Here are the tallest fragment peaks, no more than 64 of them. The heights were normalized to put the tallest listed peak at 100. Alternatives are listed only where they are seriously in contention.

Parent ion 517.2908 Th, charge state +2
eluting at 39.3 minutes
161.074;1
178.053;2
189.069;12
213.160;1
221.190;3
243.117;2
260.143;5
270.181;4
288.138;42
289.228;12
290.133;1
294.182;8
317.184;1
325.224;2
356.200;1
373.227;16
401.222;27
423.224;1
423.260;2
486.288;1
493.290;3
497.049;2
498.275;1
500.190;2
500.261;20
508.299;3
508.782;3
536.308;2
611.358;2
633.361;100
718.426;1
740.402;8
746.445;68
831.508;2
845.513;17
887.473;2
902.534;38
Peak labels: 294.18 y2 +FK; 423.22 y3 +E; 536.31 y4 +L; 633.36 y5 +P; 317.18 y5++; 746.45 y6 +L; 845.51 y7 +V; 423.26 y7++; 902.53 y8 +G; 189.07 b2 +MG; 288.14 b3 +V; 401.22 b4 +L; 498.28 b5 +P; 611.36 b6 +L; 740.40 b7 +E; 887.47 b8 +F; 161.07 a2; 260.14 a3; 373.23 a4; 508.78 precursor-NH3++; 213.16 int(VL); 270.18 int(GVL)
Possible identities:
1. MGVLPLEFK (99%)
Modified residues: none
Precursor error: -0.7 ppm
Share of listed intensity explained: 86%
Cleavages seen: 8 of 8
Protein match: Aconitate hydratase A (acnA, P63433)
Residues: 818-826
Protein's organism: Staphylococcus aureus
Specificity: one end was not made by the enzyme
Residues whose order the peaks leave open: none

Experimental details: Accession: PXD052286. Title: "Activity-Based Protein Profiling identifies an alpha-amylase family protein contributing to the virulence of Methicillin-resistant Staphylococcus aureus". The sample was taken from Staphylococcus aureus. Experimental condition: strain: USA300 JE2; material: cells; medium: tryptic soy agar with 100 mM MgCl2; time: 24 h growth; extract: streptavidin enrichment of probe-labelled proteins. Digestion: trypsin. Fragmentation was carried out by CID, with LTQ Orbitrap as the instrument.